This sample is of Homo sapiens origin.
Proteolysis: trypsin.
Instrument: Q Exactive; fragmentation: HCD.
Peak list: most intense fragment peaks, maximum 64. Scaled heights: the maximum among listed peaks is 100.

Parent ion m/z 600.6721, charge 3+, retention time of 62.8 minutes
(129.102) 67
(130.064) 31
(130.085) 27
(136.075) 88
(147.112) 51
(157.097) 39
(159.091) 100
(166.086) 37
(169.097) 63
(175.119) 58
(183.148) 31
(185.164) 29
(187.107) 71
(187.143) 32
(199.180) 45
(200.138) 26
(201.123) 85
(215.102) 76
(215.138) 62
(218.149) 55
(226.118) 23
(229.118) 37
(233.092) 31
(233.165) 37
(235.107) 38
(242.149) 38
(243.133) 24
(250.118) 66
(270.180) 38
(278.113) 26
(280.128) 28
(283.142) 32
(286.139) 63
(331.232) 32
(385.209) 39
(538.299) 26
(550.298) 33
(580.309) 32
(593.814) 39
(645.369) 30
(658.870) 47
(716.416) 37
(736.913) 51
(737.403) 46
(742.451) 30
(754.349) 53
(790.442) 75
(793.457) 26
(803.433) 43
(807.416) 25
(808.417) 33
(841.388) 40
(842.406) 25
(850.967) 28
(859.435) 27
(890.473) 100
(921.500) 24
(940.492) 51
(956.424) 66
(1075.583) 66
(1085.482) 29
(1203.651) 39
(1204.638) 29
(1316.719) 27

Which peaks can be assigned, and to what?
mz,ion
147.11,y1
218.15,y2
331.23,y3
645.37,y5
716.42,y6
803.43,y7
890.47,y8
1075.58,y9
538.30,y9^2+
1203.65,y10
1316.72,y11
658.87,y11^2+
736.91,y13^2+
793.46,y14^2+
850.97,y15^2+
215.10,b2
385.21,b4
129.10,y1-18
130.09,y1-17
200.14,y2-18
201.12,y2-17
593.81,y10-17^2+
187.11,a2
270.18,LGV internal
286.14,DLG internal
159.09,W immonium

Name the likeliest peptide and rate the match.
VDLGVLQK[+57.0215]SSAWQLAK 0.90

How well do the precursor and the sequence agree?
m/z (calc) = 600.6720; error = +0.2 ppm.

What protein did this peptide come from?
BPI fold-containing family A member 2 (BPIFA2, Q96DR5), residues 60 to 75.

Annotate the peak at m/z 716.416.
The peak at m/z 716.416 belongs to y6, i.e. the last 6 residues (AWQLAK), charge 1+.